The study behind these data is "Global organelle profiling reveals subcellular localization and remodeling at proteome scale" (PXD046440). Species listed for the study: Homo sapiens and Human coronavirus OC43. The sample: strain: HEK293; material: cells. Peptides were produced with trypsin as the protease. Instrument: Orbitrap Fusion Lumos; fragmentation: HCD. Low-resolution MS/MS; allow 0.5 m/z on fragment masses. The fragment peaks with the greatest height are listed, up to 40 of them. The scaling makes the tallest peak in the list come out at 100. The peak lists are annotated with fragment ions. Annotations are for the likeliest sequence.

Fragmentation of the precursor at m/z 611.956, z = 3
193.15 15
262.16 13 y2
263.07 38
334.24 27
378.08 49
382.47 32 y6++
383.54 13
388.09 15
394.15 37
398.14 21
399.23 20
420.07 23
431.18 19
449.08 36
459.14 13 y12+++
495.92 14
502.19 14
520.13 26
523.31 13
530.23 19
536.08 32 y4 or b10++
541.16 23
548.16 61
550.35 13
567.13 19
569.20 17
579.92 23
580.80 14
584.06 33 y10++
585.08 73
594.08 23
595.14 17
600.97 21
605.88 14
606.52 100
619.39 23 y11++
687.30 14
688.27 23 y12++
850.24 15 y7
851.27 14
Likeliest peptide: QM(+15.99)ALHANMASQVHHSR
Confidence: 90%
Other possibilities: QMALHANM(+15.99)ASQVHHSR (confidence 5%)
Formula: C74H120N28O23S2; Theoretical neutral mass: 1832.8523 Da; Share of listed intensity explained: 18%; Bond coverage: 6 of 15; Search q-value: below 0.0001; Source protein: Tuberin (TSC2, P49815); Residues: 1714-1729; Taxon: Homo sapiens; Neutral mass: 1832.846 Da; Residues whose order the peaks leave open: Q1-L4, N7-A9, Q11-H14, S15-R16